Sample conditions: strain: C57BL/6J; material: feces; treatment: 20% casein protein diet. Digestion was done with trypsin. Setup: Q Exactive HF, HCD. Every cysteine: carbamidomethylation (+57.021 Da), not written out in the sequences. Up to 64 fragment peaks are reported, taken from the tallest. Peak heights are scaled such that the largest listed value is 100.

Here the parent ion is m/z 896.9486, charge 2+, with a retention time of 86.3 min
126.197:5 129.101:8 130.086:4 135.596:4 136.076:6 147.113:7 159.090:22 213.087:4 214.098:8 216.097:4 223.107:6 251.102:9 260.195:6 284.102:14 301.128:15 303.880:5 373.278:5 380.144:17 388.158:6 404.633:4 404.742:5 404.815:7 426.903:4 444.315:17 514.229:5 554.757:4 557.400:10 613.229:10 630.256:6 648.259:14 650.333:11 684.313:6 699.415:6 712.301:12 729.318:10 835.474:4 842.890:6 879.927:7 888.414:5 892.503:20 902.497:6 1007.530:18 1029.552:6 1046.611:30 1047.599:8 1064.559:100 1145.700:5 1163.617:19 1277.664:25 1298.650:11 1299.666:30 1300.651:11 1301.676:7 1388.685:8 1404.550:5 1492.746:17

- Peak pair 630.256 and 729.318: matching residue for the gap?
  A difference of 99.062 is observed; it matches valine (V), residue mass 99.068.

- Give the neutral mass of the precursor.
  Subtract 1.00728 from the m/z and multiply the result by 2: 1791.883 Da.

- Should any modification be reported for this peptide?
  Yes, the peptide bears deamidation on N8.

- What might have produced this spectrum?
  WNSQNVGN(deam)GYDIALIK - 99%

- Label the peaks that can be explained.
  129.101 = y1-18, 130.086 = y1-17, 136.076 = Imm-Y, 147.113 = y1, 159.090 = Imm-W, 216.097 = int SQ, 260.195 = y2, 284.102 = b2-17, 301.128 = b2, 373.278 = y3, 388.158 = b3, 444.315 = y4, 557.400 = y5, 613.229 = b5-17, 630.256 = b5, 712.301 = b6-17, 729.318 = b6, 835.474 = y7, 888.414 = p-17^2, 892.503 = y8, 1007.530 = y9, 1064.559 = y10, 1163.617 = y11, 1277.664 = y12, 1388.685 = y13-17, 1492.746 = y14

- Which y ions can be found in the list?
  y1, y2, y3, y4, y5, y7, y8, y9, y10, y11, y12 and y14.

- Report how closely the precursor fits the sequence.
  Theoretical m/z = 896.9469, thus error = +1.9 ppm.

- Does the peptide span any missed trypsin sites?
  No missed sites.